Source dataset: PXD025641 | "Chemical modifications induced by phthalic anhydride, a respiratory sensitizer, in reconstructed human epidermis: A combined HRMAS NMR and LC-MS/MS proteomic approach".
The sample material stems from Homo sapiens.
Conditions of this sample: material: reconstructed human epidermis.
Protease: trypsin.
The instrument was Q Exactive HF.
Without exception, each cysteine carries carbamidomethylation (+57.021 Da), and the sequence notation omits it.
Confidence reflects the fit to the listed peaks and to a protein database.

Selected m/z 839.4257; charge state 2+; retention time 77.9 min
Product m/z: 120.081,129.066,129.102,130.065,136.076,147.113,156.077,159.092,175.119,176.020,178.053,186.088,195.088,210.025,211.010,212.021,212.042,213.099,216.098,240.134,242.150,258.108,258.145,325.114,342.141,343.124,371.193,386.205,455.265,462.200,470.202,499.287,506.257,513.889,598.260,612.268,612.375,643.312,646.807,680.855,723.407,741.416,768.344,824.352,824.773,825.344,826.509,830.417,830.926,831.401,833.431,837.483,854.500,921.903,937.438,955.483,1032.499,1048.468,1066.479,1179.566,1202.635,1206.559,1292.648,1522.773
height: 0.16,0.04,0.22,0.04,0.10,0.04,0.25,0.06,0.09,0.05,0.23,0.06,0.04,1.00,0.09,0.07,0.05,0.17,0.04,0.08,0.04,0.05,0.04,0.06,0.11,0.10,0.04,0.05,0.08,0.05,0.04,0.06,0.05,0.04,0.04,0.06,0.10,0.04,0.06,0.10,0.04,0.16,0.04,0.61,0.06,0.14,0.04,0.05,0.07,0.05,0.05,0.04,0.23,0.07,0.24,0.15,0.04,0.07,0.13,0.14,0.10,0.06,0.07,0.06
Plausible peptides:
1. KEQLLELPEQQEGH | high
Mods: none | Theoretical neutral mass: 1676.8370 Da | Bond coverage: 11 of 13 | From protein: Involucrin (IVL, P07476) | Order taken from the database: K1-E2, P8-E9
Fragment assignments: 156.08 y1, 195.09 y2-H2O, 213.10 y2, 240.13 b2-H2O, 242.15 int QL, 258.11 int EQ, 258.15 b2, 342.14 y3, 371.19 int EQL, 386.21 b3, 470.20 y4, 499.29 b4, 598.26 y5, 612.38 b5, 723.41 b6-H2O, 741.42 b6, 824.35 y7, 826.51 a7, 830.42 parent-H2O 2+, 830.93 parent-H2O 2+ M+1, 854.50 b7, 937.44 y8, 1048.47 y9-H2O, 1066.48 y9, 1179.57 y10, 1292.65 y11, 1522.77 b13